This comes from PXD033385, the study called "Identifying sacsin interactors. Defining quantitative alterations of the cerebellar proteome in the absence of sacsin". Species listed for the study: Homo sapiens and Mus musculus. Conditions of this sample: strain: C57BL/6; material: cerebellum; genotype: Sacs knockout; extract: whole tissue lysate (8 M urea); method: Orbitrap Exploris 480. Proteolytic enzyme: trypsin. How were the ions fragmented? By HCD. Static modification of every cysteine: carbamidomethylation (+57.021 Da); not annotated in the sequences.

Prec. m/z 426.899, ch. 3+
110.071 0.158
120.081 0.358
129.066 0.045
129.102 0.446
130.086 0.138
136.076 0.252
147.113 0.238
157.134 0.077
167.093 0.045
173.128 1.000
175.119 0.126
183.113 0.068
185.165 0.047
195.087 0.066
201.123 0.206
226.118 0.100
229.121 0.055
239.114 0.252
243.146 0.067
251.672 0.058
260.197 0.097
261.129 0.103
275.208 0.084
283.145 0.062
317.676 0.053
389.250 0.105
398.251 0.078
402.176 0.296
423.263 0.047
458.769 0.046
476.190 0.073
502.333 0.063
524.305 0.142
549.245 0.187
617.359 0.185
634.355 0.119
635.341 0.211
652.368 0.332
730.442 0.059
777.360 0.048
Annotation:
- y1+ +K, 147.11
- y2+ +K, 275.21
- y3+ +N, 389.25
- y4+ +L, 502.33
- y4++, 251.67
- y5+ +D, 617.36
- y6+ +I, 730.44
- b2+ +TH, 239.11
- b3+ +Y, 402.18
- b4+ +F, 549.25
- b6+ +ID, 777.36
- y1-H2O+, 129.10
- y1-NH3+, 130.09
- internal NK, 243.15
- imm. H, 110.07
- imm. F, 120.08
- imm. Y, 136.08
ID: THYFIDLNKK
Match probability: 99%
Next best: none close
Modifications: none
Elemental formula: C60H91N15O16
Explained intensity: 48%
Cleavage: one end was not made by the enzyme